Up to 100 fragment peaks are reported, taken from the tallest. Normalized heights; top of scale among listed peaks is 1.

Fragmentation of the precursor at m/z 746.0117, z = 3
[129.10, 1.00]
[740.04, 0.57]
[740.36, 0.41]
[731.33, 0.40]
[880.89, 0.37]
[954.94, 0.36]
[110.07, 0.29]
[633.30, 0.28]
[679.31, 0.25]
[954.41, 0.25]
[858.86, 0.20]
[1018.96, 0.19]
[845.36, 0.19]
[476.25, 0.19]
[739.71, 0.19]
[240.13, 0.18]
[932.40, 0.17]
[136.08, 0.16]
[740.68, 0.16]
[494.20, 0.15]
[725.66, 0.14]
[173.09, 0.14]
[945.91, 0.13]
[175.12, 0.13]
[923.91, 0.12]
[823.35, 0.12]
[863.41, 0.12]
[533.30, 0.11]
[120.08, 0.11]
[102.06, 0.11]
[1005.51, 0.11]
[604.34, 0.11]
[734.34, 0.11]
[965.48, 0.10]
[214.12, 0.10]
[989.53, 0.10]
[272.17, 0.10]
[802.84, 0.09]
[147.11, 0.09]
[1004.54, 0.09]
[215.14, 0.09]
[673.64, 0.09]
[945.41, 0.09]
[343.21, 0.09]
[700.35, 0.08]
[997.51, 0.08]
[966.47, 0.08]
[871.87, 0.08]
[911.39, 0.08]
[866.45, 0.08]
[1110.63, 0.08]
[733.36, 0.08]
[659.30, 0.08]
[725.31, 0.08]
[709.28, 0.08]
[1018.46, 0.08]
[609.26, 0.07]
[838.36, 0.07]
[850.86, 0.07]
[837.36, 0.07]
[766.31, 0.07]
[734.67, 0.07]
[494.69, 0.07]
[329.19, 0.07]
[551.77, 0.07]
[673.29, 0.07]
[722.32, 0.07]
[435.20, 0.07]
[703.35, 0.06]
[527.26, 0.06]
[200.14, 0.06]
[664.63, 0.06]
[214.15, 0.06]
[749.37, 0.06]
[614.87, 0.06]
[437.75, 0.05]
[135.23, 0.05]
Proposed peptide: AEKFAAMAEIMGENTAGLSTR with a calcium ion in place of two protons (+37.947 Da); the site is not settled
Chance of being right: 0.90
Protein match: L-threonine dehydrogenase (C3Y92_00550, A0A4P6HFU0) | Precursor neutral mass: 2235.013 Da
Peaks accounted for: 175.12 is y1; 533.30 is y5; 604.34 is y6; 1005.51 is y10; 845.36 is y16++; 880.89 is y17++; 954.41 is y18++; 1018.46 is y19++; 679.31 is y19+++; 329.19 is b3; 476.25 is b4; 749.37 is b7; 494.20 is b9++; 709.28 is b13++; 766.31 is b14++; 945.41 is y18-H2O++; 945.91 is y18-NH3++; 871.87 is b17-H2O++; 173.09 is a2; 102.06 is immonium E; 120.08 is immonium F

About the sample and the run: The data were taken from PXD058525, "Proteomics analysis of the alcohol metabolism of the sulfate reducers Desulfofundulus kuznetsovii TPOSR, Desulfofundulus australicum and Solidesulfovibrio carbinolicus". Experimental condition: material: cells; genotype: wild type; treatment: electron donor: ethanol; dose: 20 mM; medium: sulfate basal medium with cobalt and vitamin B12; time: mid-exponential phase. The peptides result from digestion with trypsin. Fragmentation by HCD; spectra measured on Orbitrap Exploris 480.